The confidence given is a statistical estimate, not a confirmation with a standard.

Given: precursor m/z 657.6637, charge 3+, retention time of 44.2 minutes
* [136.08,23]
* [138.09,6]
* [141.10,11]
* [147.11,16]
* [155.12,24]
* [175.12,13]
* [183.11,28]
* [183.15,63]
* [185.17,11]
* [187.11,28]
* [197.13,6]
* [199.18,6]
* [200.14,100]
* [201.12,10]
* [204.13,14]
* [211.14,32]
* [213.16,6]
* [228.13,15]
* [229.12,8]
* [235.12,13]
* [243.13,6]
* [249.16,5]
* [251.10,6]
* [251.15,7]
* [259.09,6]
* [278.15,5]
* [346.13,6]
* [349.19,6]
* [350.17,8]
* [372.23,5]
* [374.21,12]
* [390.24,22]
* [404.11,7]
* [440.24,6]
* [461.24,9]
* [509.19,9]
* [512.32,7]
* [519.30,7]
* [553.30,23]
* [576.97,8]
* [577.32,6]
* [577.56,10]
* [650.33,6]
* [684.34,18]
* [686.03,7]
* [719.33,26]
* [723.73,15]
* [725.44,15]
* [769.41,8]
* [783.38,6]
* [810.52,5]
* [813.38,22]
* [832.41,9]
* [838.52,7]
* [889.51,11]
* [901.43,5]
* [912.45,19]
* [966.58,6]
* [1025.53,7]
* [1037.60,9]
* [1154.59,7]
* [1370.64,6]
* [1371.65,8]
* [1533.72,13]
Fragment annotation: 136.08 (immonium Y); 147.11 (y1); 187.11 (y2-NH3); 200.14 (a2); 204.13 (y2); 228.13 (b2); 346.13 (internal SEE); 372.23 (y3-H2O); 374.21 (internal PIY); 390.24 (y3); 461.24 (internal PIYS); 509.19 (internal YSEE); 553.30 (y4); 684.34 (y5); 719.33 (internal PIYSEE); 813.38 (y6); 912.45 (y7); 1025.53 (y8); 1154.59 (y9); 1370.64 (y11); 1371.65 (y11 iso1); 1533.72 (y12)
Shortlist:
- NLPIYSEEIVEMYK(cm)GK	moderate
Observed mass: 1969.969 Da

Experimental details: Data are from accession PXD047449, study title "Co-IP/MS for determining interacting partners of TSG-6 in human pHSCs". The sample was sourced from Homo sapiens. Sample conditions: material: primary hepatic stellate cells; treatment: vehicle (PBS); time: 1 h; extract: anti-His tag co-immunoprecipitation. Proteolytic enzyme: trypsin. Recorded with HCD fragmentation (instrument: Orbitrap Fusion).